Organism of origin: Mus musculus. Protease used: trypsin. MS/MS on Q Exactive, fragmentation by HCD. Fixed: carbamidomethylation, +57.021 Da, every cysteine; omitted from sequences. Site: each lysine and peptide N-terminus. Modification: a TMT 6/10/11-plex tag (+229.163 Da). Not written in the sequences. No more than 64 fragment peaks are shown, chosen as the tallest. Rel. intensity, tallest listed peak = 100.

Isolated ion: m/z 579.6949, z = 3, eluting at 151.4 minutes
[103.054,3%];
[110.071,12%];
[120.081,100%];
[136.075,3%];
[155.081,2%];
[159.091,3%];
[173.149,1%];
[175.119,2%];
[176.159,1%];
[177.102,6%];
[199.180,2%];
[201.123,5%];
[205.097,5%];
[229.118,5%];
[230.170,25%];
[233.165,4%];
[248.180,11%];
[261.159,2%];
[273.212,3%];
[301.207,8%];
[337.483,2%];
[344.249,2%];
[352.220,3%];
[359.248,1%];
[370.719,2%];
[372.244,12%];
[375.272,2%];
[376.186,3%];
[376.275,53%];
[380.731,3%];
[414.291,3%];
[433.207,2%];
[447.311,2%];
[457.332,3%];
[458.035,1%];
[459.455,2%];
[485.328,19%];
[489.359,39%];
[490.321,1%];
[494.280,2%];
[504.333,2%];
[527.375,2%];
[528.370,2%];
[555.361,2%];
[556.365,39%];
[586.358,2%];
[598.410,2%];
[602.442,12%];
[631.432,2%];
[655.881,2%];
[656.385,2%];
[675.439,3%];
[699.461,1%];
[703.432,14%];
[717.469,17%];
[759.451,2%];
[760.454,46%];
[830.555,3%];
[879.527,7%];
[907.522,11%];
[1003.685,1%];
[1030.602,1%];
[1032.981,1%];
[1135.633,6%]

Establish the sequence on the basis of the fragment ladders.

With m/z 579.6949 and charge 3+, the precursor has a neutral mass of 1736.063 Da.

From the C-terminus, the y series, with water plus one proton (19.018) as its origin:
y1 376.275: +357.257 = K(+229.16)
y2 489.359: +113.084 = L/I
y3 602.442: +113.083 = L/I
y4 717.469: +115.027 = D
y5 830.555: +113.086 = L/I
What is left from the last y ion to MH+: 906.52 = a gap, left open

b series, read from the N-terminus, beginning at a proton (1.007):
b1 301.207: +300.200 = A with the terminal +229.16
b2 372.244: +71.037 = A
b3 485.328: +113.084 = L/I
b4 556.365: +71.037 = A
b5 703.432: +147.067 = F
b6 760.454: +57.022 = G
b7 907.522: +147.068 = F
b9 1135.633: +228.111 = maybe D + L/I, or E + V, or M + P; order not shown
What is left from the last b ion to MH+ less water: 583.43 = a gap, left open

This spectrum was matched to AALAFGFLDLLK, which has a computed mass of 1736.064 Da. Note that the steps do not separate L from I.

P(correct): 99%
Peak identities: [(376.275, "y1"), (489.359, "y2"), (602.442, "y3"), (717.469, "y4"), (830.555, "y5"), (301.207, "b1"), (372.244, "b2"), (485.328, "b3"), (556.365, "b4"), (703.432, "b5"), (760.454, "b6"), (907.522, "b7"), (1135.633, "b9"), (359.248, "y1-17"), (699.461, "y4-18"), (273.212, "a1"), (344.249, "a2"), (457.332, "a3"), (528.370, "a4"), (675.439, "a5"), (879.527, "a7"), (177.102, "int FG-28"), (201.123, "int LD-28"), (205.097, "int FG"), (229.118, "int LD"), (233.165, "int FL-28"), (261.159, "int FL"), (376.186, "int FLD"), (433.207, "int GFLD"), (120.081, "imm. F"), (230.170, "intact tag")]